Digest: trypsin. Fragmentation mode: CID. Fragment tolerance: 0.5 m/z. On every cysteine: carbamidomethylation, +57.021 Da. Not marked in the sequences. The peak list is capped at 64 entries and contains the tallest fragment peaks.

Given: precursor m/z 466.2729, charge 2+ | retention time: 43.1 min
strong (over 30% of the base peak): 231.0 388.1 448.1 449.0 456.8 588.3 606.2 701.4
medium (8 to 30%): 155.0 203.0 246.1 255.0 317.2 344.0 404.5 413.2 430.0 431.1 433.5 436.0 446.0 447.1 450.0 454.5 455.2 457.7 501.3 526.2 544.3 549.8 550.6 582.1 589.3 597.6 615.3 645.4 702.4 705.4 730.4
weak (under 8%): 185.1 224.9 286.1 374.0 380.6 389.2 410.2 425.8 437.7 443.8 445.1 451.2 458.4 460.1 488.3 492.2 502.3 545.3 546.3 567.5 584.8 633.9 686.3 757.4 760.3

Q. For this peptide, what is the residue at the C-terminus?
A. Arginine, symbol R.

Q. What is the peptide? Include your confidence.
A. VMISLAAAR (0.99)

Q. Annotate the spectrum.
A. y7 (701.4) | prec-H2O++ (456.8) | y6 (588.3) | b2 (231.0) | y4 (388.1) | y7 13C (702.4) | b5 (544.3) | y3 (317.2) | b4 (431.1) | y5 (501.3) | b6 (615.3) | b4-H2O (413.2) | y6 13C (589.3) | b5-H2O (526.2) | y2 (246.1) | b5 13C (545.3) | b7 (686.3) | y4 13C (389.2) | b8 (757.4) | y5 13C (502.3)

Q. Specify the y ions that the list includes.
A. y2, y3, y4, y5, y6 and y7.

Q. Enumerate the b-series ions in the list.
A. b2, b4, b5, b6, b7 and b8.